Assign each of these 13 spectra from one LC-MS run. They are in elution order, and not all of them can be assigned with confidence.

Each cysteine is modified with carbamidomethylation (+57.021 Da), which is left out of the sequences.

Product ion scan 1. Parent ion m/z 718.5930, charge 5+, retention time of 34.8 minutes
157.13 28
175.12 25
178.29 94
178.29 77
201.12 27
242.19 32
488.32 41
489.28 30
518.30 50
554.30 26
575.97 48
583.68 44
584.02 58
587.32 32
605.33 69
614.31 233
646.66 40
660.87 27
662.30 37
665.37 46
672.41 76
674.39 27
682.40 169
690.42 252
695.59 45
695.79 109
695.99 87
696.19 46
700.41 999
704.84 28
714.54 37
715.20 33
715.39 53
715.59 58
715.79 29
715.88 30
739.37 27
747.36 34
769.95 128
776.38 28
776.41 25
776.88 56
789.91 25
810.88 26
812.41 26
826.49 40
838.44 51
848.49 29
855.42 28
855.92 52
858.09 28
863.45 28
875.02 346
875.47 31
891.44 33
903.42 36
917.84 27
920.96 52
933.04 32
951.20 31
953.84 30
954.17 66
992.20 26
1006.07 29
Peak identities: 175.12 -> y1 +R, 488.32 -> y4 +LTV, 769.95 -> y13^2, 826.49 -> y14^2 +I, 875.02 -> y15^2 +P, 583.68 -> y15^3, 1006.07 -> y17^2 +FD, 917.84 -> y23^3, 695.59 -> y29^5, 739.37 -> b6, 838.44 -> b7 +V, 789.91 -> b13^2, 863.45 -> b14^2 +F, 575.97 -> b14^3, 920.96 -> b15^2 +D, 614.31 -> b15^3, 646.66 -> b16^3 +P, 953.84 -> b24^3, 715.20 -> parent-NH3^5, 584.02 -> y15^3+i, 695.79 -> y29^5+i, 695.99 -> y29^5+2i, 696.19 -> y29^5+3i, 715.39 -> parent-NH3^5+i, 715.59 -> parent-NH3^5+2i, 715.79 -> parent-NH3^5+3i, 954.17 -> b24^3+i
Top candidate: DVRQPE[Methyl]VKEEKPEFDPILLRPVDDLELTVR
Probability: 20%
Could also be: DVR[Methyl]QPEVKEEKPEFDPILLRPVDDLELTVR (10%); D[Methyl]VRQPEVKEEKPEFDPILLRPVDDLELTVR (10%); other (60%)

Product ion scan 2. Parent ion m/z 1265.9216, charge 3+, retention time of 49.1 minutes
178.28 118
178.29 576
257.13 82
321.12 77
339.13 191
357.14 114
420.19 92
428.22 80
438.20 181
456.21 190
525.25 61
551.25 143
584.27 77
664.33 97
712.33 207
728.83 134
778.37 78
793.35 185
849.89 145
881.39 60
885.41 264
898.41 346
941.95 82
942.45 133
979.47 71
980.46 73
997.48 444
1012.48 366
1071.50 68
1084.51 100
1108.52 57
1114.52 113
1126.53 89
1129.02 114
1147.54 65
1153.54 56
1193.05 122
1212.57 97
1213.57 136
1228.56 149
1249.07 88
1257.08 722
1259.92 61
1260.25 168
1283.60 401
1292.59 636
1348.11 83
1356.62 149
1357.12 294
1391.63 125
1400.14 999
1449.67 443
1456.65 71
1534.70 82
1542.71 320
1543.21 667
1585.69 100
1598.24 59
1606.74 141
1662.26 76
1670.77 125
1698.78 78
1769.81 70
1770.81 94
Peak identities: 551.25 -> y5, 664.33 -> y6 +L, 778.37 -> y7 +N, 1012.48 -> y9 +PH, 1126.53 -> y10 +N, 1213.57 -> y11 +S, 1456.65 -> y13 +NE, 728.83 -> y13^2, 1585.69 -> y14 +E, 793.35 -> y14^2, 1698.78 -> y15 +L, 849.89 -> y15^2, 1769.81 -> y16 +A, 885.41 -> y16^2, 941.95 -> y17^2 +L, 1071.50 -> y19^2 +CV, 1129.02 -> y20^2 +D, 1193.05 -> y21^2 +Q, 1228.56 -> y22^2 +A, 1257.08 -> y23^2 +G, 1292.59 -> y24^2 +A, 1356.62 -> y25^2 +Q, 1400.14 -> y26^2 +S, 1449.67 -> y27^2 +V, 1542.71 -> y28^2 +W, 1606.74 -> y29^2 +Q, 1670.77 -> y30^2 +Q, 357.14 -> b4, 456.21 -> b5 +V, 584.27 -> b6 +Q, 712.33 -> b7 +Q, 898.41 -> b8 +W, 997.48 -> b9 +V, 1084.51 -> b10 +S, 1212.57 -> b11 +Q, 1283.60 -> b12 +A, 1348.11 -> y25-NH3^2, 1391.63 -> y26-NH3^2, 1598.24 -> y29-NH3^2, 1662.26 -> y30-NH3^2, 339.13 -> b4-H2O, 438.20 -> b5-H2O, 881.39 -> b8-NH3, 979.47 -> b9-H2O, 980.46 -> b9-NH3, 428.22 -> a5, 1259.92 -> parent-H2O^3, 1260.25 -> parent-NH3^3, 257.13 -> QQ internal, 942.45 -> y17^2+i, 1357.12 -> y25^2+i, 1543.21 -> y28^2+i, 1770.81 -> y16+i
Top candidate: N[Ammonia-loss]GTTVQQWVSQAGAQDCVLALENESNPHNLGGMMR
Probability: 70%
Could also be: other (30%)

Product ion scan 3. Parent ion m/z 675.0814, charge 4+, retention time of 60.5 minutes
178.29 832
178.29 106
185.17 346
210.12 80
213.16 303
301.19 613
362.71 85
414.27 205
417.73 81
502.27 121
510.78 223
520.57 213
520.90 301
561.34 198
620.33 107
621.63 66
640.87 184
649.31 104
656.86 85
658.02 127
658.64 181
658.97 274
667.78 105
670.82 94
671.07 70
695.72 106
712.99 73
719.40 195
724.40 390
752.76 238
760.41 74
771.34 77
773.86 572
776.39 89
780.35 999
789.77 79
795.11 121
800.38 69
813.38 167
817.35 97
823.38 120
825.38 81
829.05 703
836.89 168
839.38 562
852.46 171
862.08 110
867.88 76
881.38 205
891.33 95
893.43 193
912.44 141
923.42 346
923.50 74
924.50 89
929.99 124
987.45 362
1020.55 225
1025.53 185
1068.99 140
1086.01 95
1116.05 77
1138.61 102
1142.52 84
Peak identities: 301.19 -> y3 +PGK, 414.27 -> y4 +L, 561.34 -> y5 +F, 724.40 -> y6 +Y, 362.71 -> y6^2, 852.46 -> y7 +Q, 923.50 -> y8 +A, 1020.55 -> y9 +P, 510.78 -> y9^2, 780.35 -> y14^2, 836.89 -> y15^2 +I, 893.43 -> y16^2 +L, 1086.01 -> y20^2, 213.16 -> b2 +IV, 813.38 -> b8, 912.44 -> b9 +V, 1025.53 -> b10 +L, 1138.61 -> b11 +I, 502.27 -> y9-NH3^2, 771.34 -> y14-H2O^2, 185.17 -> a2, 670.82 -> parent-NH3^4, 671.07 -> parent-NH3^4+i
Top candidate: IVDAQGNDVLIPGTDMPAQYFLPGK plus a calcium ion in place of two protons (+37.947 Da), site not determined
Probability: 90%
Could also be: none

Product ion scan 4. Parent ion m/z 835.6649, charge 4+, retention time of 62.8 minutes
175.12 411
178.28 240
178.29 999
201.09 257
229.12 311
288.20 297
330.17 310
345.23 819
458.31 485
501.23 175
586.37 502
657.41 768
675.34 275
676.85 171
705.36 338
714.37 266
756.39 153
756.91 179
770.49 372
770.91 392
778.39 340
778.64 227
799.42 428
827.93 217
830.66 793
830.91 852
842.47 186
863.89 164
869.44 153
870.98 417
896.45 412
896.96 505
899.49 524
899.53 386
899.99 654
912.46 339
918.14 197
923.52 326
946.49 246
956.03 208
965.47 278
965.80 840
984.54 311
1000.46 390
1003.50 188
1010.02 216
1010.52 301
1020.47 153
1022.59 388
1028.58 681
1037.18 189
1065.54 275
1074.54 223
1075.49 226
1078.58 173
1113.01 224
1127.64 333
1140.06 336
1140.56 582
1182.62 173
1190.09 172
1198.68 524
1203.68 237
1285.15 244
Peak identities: 175.12 -> y1 +R, 896.45 -> y15^2, 1010.02 -> y17^2 +QV, 1074.54 -> y18^2 +E, 1140.06 -> y19^2 +M, 965.47 -> y24^3, 229.12 -> b2 +LD, 330.17 -> b3 +T, 1065.54 -> y18-H2O^2, 830.66 -> parent-NH3^4, 830.91 -> parent-NH3^4+i, 896.96 -> y15^2+i, 965.80 -> y24^3+i, 1010.52 -> y17^2+i, 1140.56 -> y19^2+i
Top candidate: LDTLCELNVMEQVYNLGHSTIMQSAWKR isolated at M+3
Probability: 85%
Could also be: other (15%)

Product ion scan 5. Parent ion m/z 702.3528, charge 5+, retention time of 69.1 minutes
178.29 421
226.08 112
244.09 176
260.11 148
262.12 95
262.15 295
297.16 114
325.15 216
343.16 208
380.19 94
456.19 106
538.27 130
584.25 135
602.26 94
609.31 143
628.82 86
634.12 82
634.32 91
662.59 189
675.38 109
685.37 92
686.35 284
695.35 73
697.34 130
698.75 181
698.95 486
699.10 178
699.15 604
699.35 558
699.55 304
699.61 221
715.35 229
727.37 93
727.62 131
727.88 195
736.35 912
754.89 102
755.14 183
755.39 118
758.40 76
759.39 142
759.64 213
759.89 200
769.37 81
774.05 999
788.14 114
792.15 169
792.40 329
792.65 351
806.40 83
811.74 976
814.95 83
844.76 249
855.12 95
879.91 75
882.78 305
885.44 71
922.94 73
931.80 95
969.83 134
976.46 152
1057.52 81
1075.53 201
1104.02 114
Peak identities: no ion series assigned
Top candidate: none found

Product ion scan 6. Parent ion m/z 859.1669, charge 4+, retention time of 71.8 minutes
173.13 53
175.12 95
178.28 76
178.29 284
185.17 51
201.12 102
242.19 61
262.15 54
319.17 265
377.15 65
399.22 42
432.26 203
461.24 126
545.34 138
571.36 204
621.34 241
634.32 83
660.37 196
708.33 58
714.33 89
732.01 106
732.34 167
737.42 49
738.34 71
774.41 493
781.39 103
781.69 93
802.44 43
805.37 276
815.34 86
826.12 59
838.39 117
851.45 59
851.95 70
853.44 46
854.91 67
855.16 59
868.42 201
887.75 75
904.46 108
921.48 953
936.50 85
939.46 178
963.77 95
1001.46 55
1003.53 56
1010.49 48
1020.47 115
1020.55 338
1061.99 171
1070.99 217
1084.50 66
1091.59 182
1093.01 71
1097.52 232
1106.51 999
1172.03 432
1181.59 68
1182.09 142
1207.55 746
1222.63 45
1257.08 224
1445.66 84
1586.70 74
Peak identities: 175.12 -> y1 +R, 262.15 -> y2 +S, 319.17 -> y3 +G, 432.26 -> y4 +L, 545.34 -> y5 +I, 660.37 -> y6 +D, 774.41 -> y7 +N, 921.48 -> y8 +F, 461.24 -> y8^2, 1020.55 -> y9 +V, 1091.59 -> y10 +A, 1222.63 -> y11 +M, 201.12 -> b2 +SL, 1586.70 -> b15, 1020.47 -> b20^2, 1070.99 -> b21^2 +T, 714.33 -> b21^3, 1106.51 -> b22^2 +A, 1172.03 -> b23^2 +M, 781.69 -> b23^3, 1207.55 -> b24^2 +A, 805.37 -> b24^3, 1257.08 -> b25^2 +V, 838.39 -> b25^3, 963.77 -> b28^3 +FND, 1001.46 -> b29^3 +I, 904.46 -> y8-NH3, 1003.53 -> y9-NH3, 1061.99 -> b21-H2O^2, 173.13 -> a2, 854.91 -> parent-NH3^4, 377.15 -> FND internal, 399.22 -> DILG internal, 855.16 -> parent-NH3^4+i
Top candidate: SLEAN[Ammonia-loss]NGHDGTWIAHPGLADTAMAVFNDILGSR
Probability: 15%
Could also be: SLEANN[Ammonia-loss]GHDGTWIAHPGLADTAMAVFNDILGSR (15%); other (70%)

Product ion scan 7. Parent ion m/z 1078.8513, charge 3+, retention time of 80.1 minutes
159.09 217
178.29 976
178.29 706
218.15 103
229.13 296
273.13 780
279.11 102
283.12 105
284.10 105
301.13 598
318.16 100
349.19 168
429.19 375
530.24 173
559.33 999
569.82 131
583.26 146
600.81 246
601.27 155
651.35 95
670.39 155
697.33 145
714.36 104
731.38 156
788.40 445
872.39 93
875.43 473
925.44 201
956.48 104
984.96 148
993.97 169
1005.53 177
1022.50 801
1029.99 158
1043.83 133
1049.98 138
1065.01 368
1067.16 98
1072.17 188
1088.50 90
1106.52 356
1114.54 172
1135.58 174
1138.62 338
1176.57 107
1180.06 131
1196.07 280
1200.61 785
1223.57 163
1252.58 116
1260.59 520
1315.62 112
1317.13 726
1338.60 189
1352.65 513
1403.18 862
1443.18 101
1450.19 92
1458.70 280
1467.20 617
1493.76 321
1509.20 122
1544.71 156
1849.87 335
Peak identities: 218.15 -> y2 +AK, 349.19 -> y3 +M, 559.33 -> y5 +PL, 731.38 -> y7 +GD, 788.40 -> y8 +G, 875.43 -> y9 +S, 1022.50 -> y10 +F, 1135.58 -> y11 +I, 1849.87 -> y17, 925.44 -> y17^2, 993.97 -> y18^2 +H, 1065.01 -> y20^2 +AA, 1114.54 -> y21^2 +V, 1196.07 -> y22^2 +Y, 1260.59 -> y23^2 +E, 1317.13 -> y24^2 +L, 1352.65 -> y25^2 +A, 1403.18 -> y26^2 +T, 1467.20 -> y27^2 +Q, 301.13 -> b2 +NW, 429.19 -> b3 +Q, 530.24 -> b4 +T, 601.27 -> b5 +A, 714.36 -> b6 +L, 1176.57 -> b10, 1049.98 -> b18^2, 1106.52 -> b19^2 +I, 1180.06 -> b20^2 +F, 1223.57 -> b21^2 +S, 1443.18 -> b26^2, 984.96 -> y18-H2O^2, 1458.70 -> y27-NH3^2, 283.12 -> b2-H2O, 284.10 -> b2-NH3, 583.26 -> b5-H2O, 697.33 -> b6-NH3, 1088.50 -> b9-NH3, 273.13 -> a2, 159.09 -> imm. W
Top candidate: NWQTALEYVAAHPELDEMIFSGGDPLMAK isolated at M+1
Probability: 99%
Could also be: none

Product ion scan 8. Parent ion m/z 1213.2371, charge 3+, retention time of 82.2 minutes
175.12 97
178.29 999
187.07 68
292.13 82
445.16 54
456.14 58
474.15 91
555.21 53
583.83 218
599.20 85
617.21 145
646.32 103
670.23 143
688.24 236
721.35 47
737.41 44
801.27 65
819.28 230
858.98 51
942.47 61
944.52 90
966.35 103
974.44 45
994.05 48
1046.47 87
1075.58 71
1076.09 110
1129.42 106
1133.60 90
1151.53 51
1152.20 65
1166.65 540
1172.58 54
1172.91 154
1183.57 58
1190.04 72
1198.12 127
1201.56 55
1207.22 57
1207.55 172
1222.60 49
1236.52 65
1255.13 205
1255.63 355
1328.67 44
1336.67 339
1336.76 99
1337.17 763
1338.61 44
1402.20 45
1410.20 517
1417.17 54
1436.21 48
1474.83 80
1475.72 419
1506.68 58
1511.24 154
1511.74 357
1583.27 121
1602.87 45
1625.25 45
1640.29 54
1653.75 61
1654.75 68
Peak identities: 175.12 -> y1 +R, 1166.65 -> y12, 583.83 -> y12^2, 1336.76 -> y14 +GL, 737.41 -> y15^2 +H, 1602.87 -> y16 +E, 944.52 -> y19^2 +TAL, 994.05 -> y20^2 +V, 1075.58 -> y21^2 +Y, 1255.13 -> y24^2 +DED, 1336.67 -> y25^2 +Y, 1410.20 -> y26^2 +F, 1475.72 -> y27^2 +M, 1511.24 -> y28^2 +A, 1640.29 -> y30^2 +DE[Methyl], 187.07 -> b2 +DA, 474.15 -> b5 +GDD, 617.21 -> b6 +E[Methyl], 688.24 -> b7 +A, 819.28 -> b8 +M, 966.35 -> b9 +F, 1129.42 -> b10 +Y, 1236.52 -> b22^2, 456.14 -> b5-H2O, 599.20 -> b6-H2O, 670.23 -> b7-H2O, 801.27 -> b8-H2O, 1207.22 -> parent-H2O^3, 1207.55 -> parent-NH3^3, 445.16 -> DDE[Methyl]A internal, 555.21 -> FYDE internal, 1076.09 -> y21^2+i, 1255.63 -> y24^2+i, 1337.17 -> y25^2+i, 1511.74 -> y28^2+i
Top candidate: DAGDDE[Methyl]AMFYDEDYVTALEHGLPPTAGLGIGIDR
Probability: 40%
Could also be: other (60%)

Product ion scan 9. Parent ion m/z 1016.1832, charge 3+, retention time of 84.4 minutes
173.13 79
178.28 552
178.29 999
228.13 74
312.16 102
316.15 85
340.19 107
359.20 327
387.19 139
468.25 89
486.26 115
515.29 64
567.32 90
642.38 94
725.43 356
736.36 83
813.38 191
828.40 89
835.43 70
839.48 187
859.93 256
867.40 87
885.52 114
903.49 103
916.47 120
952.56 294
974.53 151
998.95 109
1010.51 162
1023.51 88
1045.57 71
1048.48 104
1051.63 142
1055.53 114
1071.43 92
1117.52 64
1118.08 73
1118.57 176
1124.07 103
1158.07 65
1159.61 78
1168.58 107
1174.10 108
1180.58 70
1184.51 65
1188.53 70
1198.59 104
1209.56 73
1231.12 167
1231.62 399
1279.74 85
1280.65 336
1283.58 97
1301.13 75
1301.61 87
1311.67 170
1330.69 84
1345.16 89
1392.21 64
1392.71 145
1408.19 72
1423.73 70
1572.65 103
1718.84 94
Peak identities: 1301.61 -> y11, 1174.10 -> y20^2, 1231.62 -> y21^2 +D, 1330.69 -> y23^2 +VV, 1423.73 -> y25^2 +DA, 316.15 -> b3 +SID, 387.19 -> b4 +A, 486.26 -> b5 +V, 1283.58 -> y11-H2O, 468.25 -> b5-H2O, 567.32 -> b6-H2O, 173.13 -> a2, 1010.51 -> parent-NH3^3
Top candidate: SIDAVVDVTN[Deamidated]YVLLELGQPMHAFDKDR
Probability: 35%
Could also be: SIDAVVDVTNYVLLELGQPMHAFDKDR isolated at M+1 (30%); other (35%)

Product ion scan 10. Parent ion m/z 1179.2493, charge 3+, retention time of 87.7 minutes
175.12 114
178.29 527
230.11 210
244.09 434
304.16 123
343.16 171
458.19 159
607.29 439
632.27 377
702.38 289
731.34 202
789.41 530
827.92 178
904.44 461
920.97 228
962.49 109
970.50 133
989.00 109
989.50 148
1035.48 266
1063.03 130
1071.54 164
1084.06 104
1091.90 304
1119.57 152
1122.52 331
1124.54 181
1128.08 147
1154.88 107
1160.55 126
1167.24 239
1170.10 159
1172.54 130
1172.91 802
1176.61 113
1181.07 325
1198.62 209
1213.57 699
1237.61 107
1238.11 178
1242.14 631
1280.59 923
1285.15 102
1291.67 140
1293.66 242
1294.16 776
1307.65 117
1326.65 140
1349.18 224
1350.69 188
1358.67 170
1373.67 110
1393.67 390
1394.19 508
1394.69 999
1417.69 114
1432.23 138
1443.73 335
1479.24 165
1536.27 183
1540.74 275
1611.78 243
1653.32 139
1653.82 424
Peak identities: 175.12 -> y1 +R, 304.16 -> y2 +E, 702.38 -> y6, 789.41 -> y7 +S, 904.44 -> y8 +D, 1035.48 -> y9 +M, 1122.52 -> y10 +S, 1280.59 -> y12 +TG, 1393.67 -> y13 +L, 1540.74 -> y14 +F, 1611.78 -> y15 +A, 1181.07 -> y22^2, 1237.61 -> y23^2 +I, 1294.16 -> y24^2 +L, 1358.67 -> y25^2 +E, 1394.19 -> y26^2 +A, 1443.73 -> y27^2 +V, 1479.24 -> y28^2 +A, 1536.27 -> y29^2 +N, 1653.32 -> y31^2 +SF, 230.11 -> b2 +QT, 962.49 -> b18^2, 1071.54 -> b20^2 +AF, 1128.08 -> b21^2 +L, 1373.67 -> b26^2, 1285.15 -> y24-H2O^2, 632.27 -> b6-NH3, 731.34 -> b7-NH3, 989.00 -> b19-H2O^2, 989.50 -> b19-NH3^2, 1063.03 -> b20-NH3^2, 1119.57 -> b21-NH3^2, 1170.10 -> b22-NH3^2, 1307.65 -> b25-NH3^2, 1172.91 -> parent-H2O^3, 1238.11 -> y23^2+i, 1394.69 -> y26^2+i, 1653.82 -> y31^2+i
Top candidate: QTSFNAVAELINAGHQEIAFLTGSMDSPTSIER isolated at M+1
Probability: 99%
Could also be: none

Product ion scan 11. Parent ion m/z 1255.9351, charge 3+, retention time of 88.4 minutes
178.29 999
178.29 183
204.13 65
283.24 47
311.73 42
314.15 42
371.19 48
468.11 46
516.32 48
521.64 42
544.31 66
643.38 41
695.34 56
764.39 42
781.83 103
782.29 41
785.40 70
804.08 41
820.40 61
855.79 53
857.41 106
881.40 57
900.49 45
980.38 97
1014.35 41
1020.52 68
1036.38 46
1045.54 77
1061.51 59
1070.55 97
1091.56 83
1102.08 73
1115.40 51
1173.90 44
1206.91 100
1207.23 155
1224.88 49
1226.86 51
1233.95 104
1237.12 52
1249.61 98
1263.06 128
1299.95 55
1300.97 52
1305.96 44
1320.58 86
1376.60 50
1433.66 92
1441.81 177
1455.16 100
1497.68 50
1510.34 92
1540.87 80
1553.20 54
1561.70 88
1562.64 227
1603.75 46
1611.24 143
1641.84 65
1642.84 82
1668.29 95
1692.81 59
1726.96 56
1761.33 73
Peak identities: 980.38 -> y8, 1562.64 -> y14, 781.83 -> y14^2, 1497.68 -> y26^2, 1561.70 -> y27^2 +Q, 1611.24 -> y28^2 +V, 544.31 -> b5, 643.38 -> b6 +V, 900.49 -> b8 +QE, 1045.54 -> b18^2, 1102.08 -> b19^2 +L, 1553.20 -> y27-NH3^2, 314.15 -> b3-H2O, 516.32 -> a5, 371.19 -> QEL internal
Top candidate: FPSVLVQELIDYIGQSHYLPGDEALNCDESEAR isolated at M+1
Probability: 90%
Could also be: none

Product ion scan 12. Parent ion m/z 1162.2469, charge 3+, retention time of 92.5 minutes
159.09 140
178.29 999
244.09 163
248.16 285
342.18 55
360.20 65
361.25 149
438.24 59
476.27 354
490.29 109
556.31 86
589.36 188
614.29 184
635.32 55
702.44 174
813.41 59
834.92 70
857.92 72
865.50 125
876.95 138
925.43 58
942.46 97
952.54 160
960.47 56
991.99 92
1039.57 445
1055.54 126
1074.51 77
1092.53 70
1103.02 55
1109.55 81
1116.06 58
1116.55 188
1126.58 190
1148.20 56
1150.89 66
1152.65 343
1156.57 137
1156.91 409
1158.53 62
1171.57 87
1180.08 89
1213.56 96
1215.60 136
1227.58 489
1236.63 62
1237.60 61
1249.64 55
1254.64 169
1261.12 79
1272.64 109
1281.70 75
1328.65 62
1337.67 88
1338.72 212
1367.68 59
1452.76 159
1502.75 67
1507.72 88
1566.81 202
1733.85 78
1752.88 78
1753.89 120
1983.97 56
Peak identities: 248.16 -> y2 +TK, 361.25 -> y3 +I, 476.27 -> y4 +D, 589.36 -> y5 +I, 702.44 -> y6 +L, 865.50 -> y7 +Y, 952.54 -> y8 +S, 1039.57 -> y9 +S, 1152.65 -> y10 +L, 1281.70 -> y11 +E, 1338.72 -> y12 +G, 1452.76 -> y13 +N, 1566.81 -> y14 +N, 1752.88 -> y15 +W, 876.95 -> y15^2, 991.99 -> y17^2 +TE, 1116.06 -> y19^2 +TF, 1180.08 -> y20^2 +Q, 1215.60 -> y21^2 +A, 342.18 -> b4, 556.31 -> b6 +LT, 813.41 -> b8 +NE[Methyl], 942.46 -> b9 +E, 1055.54 -> b10 +L, 1126.58 -> b11 +A, 1254.64 -> b12 +Q, 1502.75 -> b14 +TF, 1171.57 -> y20-NH3^2, 438.24 -> b5-NH3, 925.43 -> b9-NH3, 1109.55 -> b11-NH3, 1236.63 -> b12-H2O, 1237.60 -> b12-NH3, 1337.67 -> b13-H2O, 1156.57 -> parent-NH3^3, 159.09 -> imm. W, 1156.91 -> parent-NH3^3+i, 1753.89 -> y15+i
Top candidate: GGLNLTNE[Methyl]ELAQTFTEWNNGELSSYLIDITK
Probability: 85%
Could also be: other (15%)

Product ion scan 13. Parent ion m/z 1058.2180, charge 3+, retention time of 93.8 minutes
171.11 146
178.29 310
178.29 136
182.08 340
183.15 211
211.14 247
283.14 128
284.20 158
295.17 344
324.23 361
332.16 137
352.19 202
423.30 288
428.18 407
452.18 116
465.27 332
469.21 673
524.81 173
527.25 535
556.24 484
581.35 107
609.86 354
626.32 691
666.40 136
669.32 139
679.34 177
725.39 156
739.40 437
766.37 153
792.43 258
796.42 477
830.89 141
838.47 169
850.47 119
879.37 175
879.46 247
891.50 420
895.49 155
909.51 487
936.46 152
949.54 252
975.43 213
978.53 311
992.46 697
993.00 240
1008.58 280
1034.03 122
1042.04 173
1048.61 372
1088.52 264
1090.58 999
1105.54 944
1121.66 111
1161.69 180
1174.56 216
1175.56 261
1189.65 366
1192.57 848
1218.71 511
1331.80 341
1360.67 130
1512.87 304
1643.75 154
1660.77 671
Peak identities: 182.08 -> y1 +Y, 295.17 -> y2 +L, 352.19 -> y3 +G, 465.27 -> y4 +L, 1090.58 -> y10, 1189.65 -> y11 +V, 1512.87 -> y14 +PII, 332.16 -> b3 +ALM[Oxidation], 879.37 -> b8, 992.46 -> b9 +I, 1105.54 -> b10 +L, 1192.57 -> b11 +S, 1360.67 -> b13 +PA, 1660.77 -> b16 +NGE, 975.43 -> b9-NH3, 1088.52 -> b10-NH3, 1174.56 -> b11-H2O, 1175.56 -> b11-NH3, 1643.75 -> b16-NH3, 283.14 -> PAN internal, 284.20 -> LGL internal, 324.23 -> PII internal, 423.30 -> PIIV internal, 428.18 -> PSQD internal, 469.21 -> PANGE internal, 527.25 -> PSQDV internal, 626.32 -> PSQDVV internal
Top candidate: ALM[Oxidation]MSTNNILSPANGEPIIVPSQDVVLGLY
Probability: 80%
Could also be: ALMM[Oxidation]STNNILSPANGEPIIVPSQDVVLGLY (10%)

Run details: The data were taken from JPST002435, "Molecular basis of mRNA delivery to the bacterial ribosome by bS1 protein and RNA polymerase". Organism: Escherichia coli. Conditions of this sample: fraction: peptide SEC fraction 6. The peptides come from proteins digested with trypsin. Instrument: Orbitrap Fusion Lumos; fragmentation: HCD.